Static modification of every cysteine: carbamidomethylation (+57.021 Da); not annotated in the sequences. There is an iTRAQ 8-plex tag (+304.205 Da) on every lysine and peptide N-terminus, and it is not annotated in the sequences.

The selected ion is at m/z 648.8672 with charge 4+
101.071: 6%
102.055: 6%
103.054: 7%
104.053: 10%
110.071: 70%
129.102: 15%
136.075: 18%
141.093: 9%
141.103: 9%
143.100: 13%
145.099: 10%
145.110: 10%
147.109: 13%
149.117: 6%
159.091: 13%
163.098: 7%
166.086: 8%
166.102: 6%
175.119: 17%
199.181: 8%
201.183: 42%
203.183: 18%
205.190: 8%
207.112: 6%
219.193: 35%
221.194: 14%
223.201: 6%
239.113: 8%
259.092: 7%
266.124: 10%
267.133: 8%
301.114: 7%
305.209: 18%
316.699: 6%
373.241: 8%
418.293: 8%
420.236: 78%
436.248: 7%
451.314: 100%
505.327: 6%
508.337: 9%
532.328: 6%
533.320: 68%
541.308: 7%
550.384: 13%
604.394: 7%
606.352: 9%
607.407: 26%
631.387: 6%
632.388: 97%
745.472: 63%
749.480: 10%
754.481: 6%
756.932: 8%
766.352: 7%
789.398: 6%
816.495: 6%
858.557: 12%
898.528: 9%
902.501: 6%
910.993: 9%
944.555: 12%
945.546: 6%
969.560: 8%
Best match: DIVLIANDVTHQAGSFGVK
Chance of being right: 99%
Precursor error: -5.2 ppm
Intensity explained: 58%
Backbone bonds with an ion: 11 of 18
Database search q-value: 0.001
Order not fixed by the main ion series: A6-Q12, G14-S15
Assignments: 101.071 [imm(Q)], 110.071 [imm(H)], 239.113 [internal-TH], 266.124 [internal-HQ], 301.114 [internal-AND], 305.209 [whole tag], 420.236 [b1], 451.314 [y1], 505.327 [a2], 533.320 [b2], 550.384 [y2], 604.394 [a3], 607.407 [y3], 632.388 [b3], 745.472 [b4], 754.481 [y4], 858.557 [b5], 898.528 [y6], 910.993 [b15-H2O²⁺], 969.560 [y7]

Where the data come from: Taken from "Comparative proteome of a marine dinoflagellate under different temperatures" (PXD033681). Organism of origin: Prorocentrum donghaiense. Cleaved with trypsin. Spectra from Q Exactive, fragmentation method HCD.